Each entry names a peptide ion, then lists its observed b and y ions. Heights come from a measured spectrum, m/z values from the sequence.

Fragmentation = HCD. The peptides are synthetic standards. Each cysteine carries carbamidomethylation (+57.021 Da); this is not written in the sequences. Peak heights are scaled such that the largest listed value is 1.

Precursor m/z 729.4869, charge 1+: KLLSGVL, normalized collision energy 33
m=598.392 i=1.00 b6 | m=355.270 i=0.44 b3
m=442.302 i=0.39 b4 | m=499.324 i=0.19 b5
m=488.308 i=0.15 y5 | m=242.186 i=0.07 b2
m=375.224 i=0.06 y4

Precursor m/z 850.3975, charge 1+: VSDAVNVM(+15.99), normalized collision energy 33
m=373.172 i=1.00 b4 | m=166.053 i=0.69 y1
m=586.283 i=0.37 b6 | m=302.135 i=0.34 b3
m=379.165 i=0.31 y3 | m=265.122 i=0.29 y2
m=472.240 i=0.26 b5 | m=685.352 i=0.15 b7
m=478.233 i=0.08 y4 | m=187.108 i=0.05 b2

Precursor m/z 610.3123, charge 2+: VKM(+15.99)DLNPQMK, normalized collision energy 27
m=992.454 i=1.00 y8 | m=560.778 i=0.78 y9^2
m=228.171 i=0.44 b2 | m=503.265 i=0.33 y4
m=845.419 i=0.33 y7 | m=147.113 i=0.22 y1
m=278.153 i=0.11 y2 | m=617.308 i=0.11 y5
m=730.392 i=0.11 y6

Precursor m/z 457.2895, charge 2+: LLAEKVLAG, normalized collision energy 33
m=687.404 i=1.00 y7 | m=227.175 i=0.96 b2
m=654.419 i=0.46 b6 | m=147.076 i=0.34 y2
m=487.324 i=0.32 y5 | m=616.366 i=0.27 y6
m=800.488 i=0.16 y8 | m=298.213 i=0.09 b3
m=427.255 i=0.07 b4 | m=767.503 i=0.07 b7
m=260.160 i=0.05 y3 | m=359.229 i=0.05 y4
m=555.350 i=0.05 b5 | m=244.166 i=0.04 y5^2
m=400.747 i=0.02 y8^2

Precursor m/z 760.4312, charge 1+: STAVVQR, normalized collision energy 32
m=359.193 i=1.00 b4 | m=175.119 i=0.71 y1
m=260.124 i=0.43 b3 | m=458.261 i=0.25 b5
m=303.178 i=0.15 y2 | m=402.246 i=0.11 y3
m=572.352 i=0.11 y5

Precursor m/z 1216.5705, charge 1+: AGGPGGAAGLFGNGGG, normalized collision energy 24
m=709.363 i=1.00 b10 | m=856.431 i=1.00 b11
m=1088.512 i=0.76 y14 | m=749.358 i=0.64 y9
m=1031.490 i=0.61 y13 | m=1027.496 i=0.56 b13
m=678.321 i=0.52 y8 | m=539.257 i=0.32 b8
m=913.453 i=0.28 b12 | m=1084.517 i=0.23 b14
m=1141.538 i=0.21 b15 | m=468.220 i=0.20 b7
m=596.279 i=0.20 b9 | m=820.395 i=0.15 y10
m=877.416 i=0.15 y11 | m=508.215 i=0.14 y6
m=621.299 i=0.12 y7 | m=1145.533 i=0.07 y15
m=397.183 i=0.05 b6 | m=361.147 i=0.03 y5

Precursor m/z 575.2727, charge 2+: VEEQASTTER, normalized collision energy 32
m=921.427 i=1.00 y8 | m=664.326 i=0.98 y6
m=593.289 i=0.75 y5 | m=229.118 i=0.62 b2
m=792.385 i=0.53 y7 | m=506.257 i=0.31 y4
m=1050.470 i=0.27 y9 | m=405.209 i=0.14 y3
m=358.161 i=0.12 b3 | m=175.119 i=0.10 y1
m=557.257 i=0.06 b5 | m=304.162 i=0.04 y2

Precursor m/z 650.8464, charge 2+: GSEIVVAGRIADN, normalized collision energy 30
m=815.437 i=1.00 y8 | m=716.369 i=0.63 y7
m=914.505 i=0.57 y9 | m=645.331 i=0.52 y6
m=274.103 i=0.45 b3 | m=387.187 i=0.42 b4
m=486.256 i=0.21 b5 | m=133.061 i=0.11 y1
m=248.088 i=0.11 y2 | m=869.484 i=0.10 b9
m=145.061 i=0.09 b2 | m=585.324 i=0.09 b6
m=1053.605 i=0.09 b11 | m=1027.589 i=0.08 y10
m=588.310 i=0.06 y5 | m=982.568 i=0.06 b10
m=1168.632 i=0.06 b12 | m=432.209 i=0.05 y4
m=1156.632 i=0.05 y11

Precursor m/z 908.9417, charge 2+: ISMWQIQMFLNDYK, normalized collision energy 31
m=1171.582 i=1.00 y9 | m=1058.498 i=0.88 y8
m=930.439 i=0.69 y7 | m=799.398 i=0.59 y6
m=539.246 i=0.54 y4 | m=1299.640 i=0.50 y10
m=310.176 i=0.47 y2 | m=652.330 i=0.45 y5
m=646.302 i=0.34 b5 | m=518.243 i=0.30 b4
m=201.123 i=0.27 b2 | m=425.203 i=0.24 y3
m=1485.719 i=0.22 y11 | m=332.164 i=0.15 b3
m=147.113 i=0.14 y1 | m=759.386 i=0.13 b6
m=743.363 i=0.09 y11^2 | m=887.444 i=0.06 b7
m=1018.485 i=0.03 b8 | m=1616.760 i=0.03 y12
m=1703.792 i=0.02 y13

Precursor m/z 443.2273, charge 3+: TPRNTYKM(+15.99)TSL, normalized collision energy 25
m=598.790 i=1.00 b10^2 | m=132.102 i=0.74 y1
m=555.274 i=0.49 b9^2 | m=613.814 i=0.38 y10^2
m=595.312 i=0.25 y5 | m=733.363 i=0.24 b6
m=570.299 i=0.23 b5 | m=219.134 i=0.20 y2
m=504.750 i=0.11 b8^2 | m=861.458 i=0.11 b7
m=285.653 i=0.10 b5^2 | m=431.233 i=0.10 b7^2
m=469.252 i=0.08 b4 | m=367.185 i=0.04 b6^2
m=758.375 i=0.03 y6 | m=199.108 i=0.02 b2
m=355.209 i=0.02 b3

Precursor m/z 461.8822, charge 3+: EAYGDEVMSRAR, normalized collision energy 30
m=510.748 i=1.00 y9^2 | m=592.280 i=0.39 y10^2
m=424.724 i=0.26 y7^2 | m=482.237 i=0.20 y8^2
m=360.203 i=0.08 y6^2 | m=627.798 i=0.05 y11^2
m=310.668 i=0.03 y5^2 | m=175.119 i=0.02 y1
m=201.087 i=0.02 b2 | m=620.330 i=0.01 y5

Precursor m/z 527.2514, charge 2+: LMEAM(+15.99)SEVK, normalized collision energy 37
m=809.371 i=1.00 y7 | m=680.328 i=0.51 y6
m=246.181 i=0.40 y2 | m=462.256 i=0.37 y4
m=940.411 i=0.37 y8 | m=245.132 i=0.35 b2
m=147.113 i=0.24 y1 | m=609.291 i=0.20 y5
m=375.224 i=0.08 y3 | m=374.174 i=0.05 b3
m=470.709 i=0.02 y8^2